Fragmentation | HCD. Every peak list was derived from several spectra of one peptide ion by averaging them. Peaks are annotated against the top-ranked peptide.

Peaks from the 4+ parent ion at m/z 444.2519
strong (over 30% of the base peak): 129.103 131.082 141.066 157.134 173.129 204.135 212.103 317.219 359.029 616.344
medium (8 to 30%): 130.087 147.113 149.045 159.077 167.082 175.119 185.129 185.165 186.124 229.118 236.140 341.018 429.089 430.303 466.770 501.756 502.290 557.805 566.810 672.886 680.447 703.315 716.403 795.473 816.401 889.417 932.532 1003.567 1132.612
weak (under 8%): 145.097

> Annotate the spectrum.
147.113 is y(1) +K | 204.135 is y(2) +G | 317.219 is y(3) +L | 430.303 is y(4) +L | 680.447 is y(6) +HL | 795.473 is y(7) +D | 932.532 is y(8) +H | 466.770 is y(8) 2+ | 1003.567 is y(9) +A | 502.290 is y(9) 2+ | 1132.612 is y(10) +E | 566.810 is y(10) 2+ | 616.344 is y(11) 2+ +V | 672.886 is y(12) 2+ +L | 716.403 is y(13) 2+ +S | 159.077 is b(2) +GT | 129.103 is y(1)-H2O | 130.087 is y(1)-NH3 | 186.124 is y(2)-H2O | 557.805 is y(10)-H2O 2+ | 141.066 is b(2)-H2O | 212.103 is b(3)-H2O | 131.082 is a(2) | 157.134 is int(AI-CO) | 185.129 is int(AI) | 229.118 is int(VE)

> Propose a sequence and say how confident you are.
GTAISLVEAHDHLLLGK
ID confidence: secure
Runners-up: none

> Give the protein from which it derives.
ATP-dependent RNA helicase SrmB (srmB, P21507), residues 346 to 362.

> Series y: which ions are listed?
y1, y2, y3, y4, y6, y7, y8, y9, y10, y11, y12 and y13.

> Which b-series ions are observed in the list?
b2.

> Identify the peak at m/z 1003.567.
m/z 1003.567, ion y(9), the last 9 residues (AHDHLLLGK), charge 1+.